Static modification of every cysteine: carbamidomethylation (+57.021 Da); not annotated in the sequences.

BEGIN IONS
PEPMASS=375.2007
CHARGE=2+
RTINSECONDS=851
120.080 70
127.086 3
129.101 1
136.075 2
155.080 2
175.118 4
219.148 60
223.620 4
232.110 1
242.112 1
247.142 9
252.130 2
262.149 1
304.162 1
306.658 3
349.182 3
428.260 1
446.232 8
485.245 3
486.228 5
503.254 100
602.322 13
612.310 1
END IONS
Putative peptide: FVGPSSR (confidence 99%)
Formula: C33H52N10O10; Theoretical neutral mass: 748.3868 Da; Explained intensity: 97%; Backbone bonds with an ion: 6 of 6; Protein's organism: Caenorhabditis elegans; Measured neutral mass: 748.387 Da; Residues the ladder does not order: none
Fragment assignments: 175.118 is y1, 262.149 is y2, 349.182 is y3, 446.232 is y4, 223.620 is y4^2+, 503.254 is y5, 252.130 is y5^2+, 602.322 is y6, 247.142 is b2, 304.162 is b3, 485.245 is y5-H2O, 486.228 is y5-NH3, 219.148 is a2, 127.086 is internal-GP-CO, 155.080 is internal-GP, 242.112 is internal-GPS, 120.080 is immonium F

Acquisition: This one is from Caenorhabditis elegans. Sample details: material: embryos; treatment: heat stress (26 °C); extract: GFP-Trap immunoprecipitation. Protease for the digest: trypsin. Measured on Orbitrap Exploris 480 (HCD).